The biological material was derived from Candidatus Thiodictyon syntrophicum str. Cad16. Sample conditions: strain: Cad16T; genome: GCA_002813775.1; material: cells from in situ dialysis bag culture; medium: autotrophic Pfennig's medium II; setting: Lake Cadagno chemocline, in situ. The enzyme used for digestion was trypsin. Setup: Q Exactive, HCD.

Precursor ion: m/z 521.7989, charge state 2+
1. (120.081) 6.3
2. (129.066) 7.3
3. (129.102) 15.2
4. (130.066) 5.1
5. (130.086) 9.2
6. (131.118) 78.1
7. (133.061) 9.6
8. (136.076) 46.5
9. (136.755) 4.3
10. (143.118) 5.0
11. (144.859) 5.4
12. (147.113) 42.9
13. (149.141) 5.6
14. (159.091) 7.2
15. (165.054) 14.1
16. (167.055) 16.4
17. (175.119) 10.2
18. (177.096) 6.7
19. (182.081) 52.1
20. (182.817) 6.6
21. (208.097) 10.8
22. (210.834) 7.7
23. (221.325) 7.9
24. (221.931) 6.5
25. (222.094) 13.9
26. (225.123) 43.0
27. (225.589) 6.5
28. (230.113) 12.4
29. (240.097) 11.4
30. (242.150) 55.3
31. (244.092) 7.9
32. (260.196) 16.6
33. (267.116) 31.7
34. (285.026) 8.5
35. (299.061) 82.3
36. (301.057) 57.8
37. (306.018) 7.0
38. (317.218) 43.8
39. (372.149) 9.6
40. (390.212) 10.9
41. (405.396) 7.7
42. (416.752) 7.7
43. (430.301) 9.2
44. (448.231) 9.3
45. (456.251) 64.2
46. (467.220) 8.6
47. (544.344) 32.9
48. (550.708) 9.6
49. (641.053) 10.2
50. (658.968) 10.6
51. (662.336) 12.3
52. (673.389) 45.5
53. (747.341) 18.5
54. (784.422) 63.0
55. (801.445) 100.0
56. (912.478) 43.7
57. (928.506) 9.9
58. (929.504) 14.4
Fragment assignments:
- y1, 147.113
- y2, 260.196
- y3, 317.218
- y4, 430.301
- y5, 544.344
- y6, 673.389
- y7, 801.445
- y8, 929.504
- b2, 242.150
- y1-H2O, 129.102
- y1-NH3, 130.086
- y7-NH3, 784.422
- y8-NH3, 912.478
- y8-H2O^2+, 456.251
- b2-NH3, 225.123
- int(EN), 244.092
- int(QEN), 372.149
Candidate: LQQENIGLK
Estimated confidence: almost certain, 99%
Other contenders: none
PTMs: none
Theoretical neutral mass: 1041.5819 Da
Intensity explained: 48%
Bonds covered: 8 of 8
Residues whose order the peaks leave open: none